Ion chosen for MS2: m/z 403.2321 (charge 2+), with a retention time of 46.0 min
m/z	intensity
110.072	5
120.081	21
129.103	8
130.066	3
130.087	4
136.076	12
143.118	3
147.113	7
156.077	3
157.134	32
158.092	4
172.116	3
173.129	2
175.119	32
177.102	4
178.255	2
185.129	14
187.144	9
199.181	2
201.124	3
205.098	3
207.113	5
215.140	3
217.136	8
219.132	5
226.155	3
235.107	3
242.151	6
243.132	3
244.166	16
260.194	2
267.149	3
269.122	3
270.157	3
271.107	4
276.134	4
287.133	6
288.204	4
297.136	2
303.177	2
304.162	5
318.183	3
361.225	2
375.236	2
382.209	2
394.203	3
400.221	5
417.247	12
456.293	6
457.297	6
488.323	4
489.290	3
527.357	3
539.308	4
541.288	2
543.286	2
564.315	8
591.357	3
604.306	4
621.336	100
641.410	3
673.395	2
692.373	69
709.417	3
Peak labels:
120.081: immonium F
157.134: a2
158.092: y1-17
175.119: y1
177.102: int GF-28
185.129: b2
205.098: int GF
242.151: b3
276.134: int AGF
287.133: y2-17
304.162: y2
318.183: int GFL
400.221: y3-17
417.247: y3
564.315: y4
604.306: y5-17
621.336: y5
692.373: y6
What it could be:
  LAGFLER (0.95)
Modifications: none
Residues the ladder does not order: none

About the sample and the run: Organism(s): Moorella thermoacetica ATCC 39073. The sample: strain: ATCC 39073. Enzymatic digestion was performed using trypsin. Mass spectrometer Orbitrap Fusion Lumos, fragmentation HCD.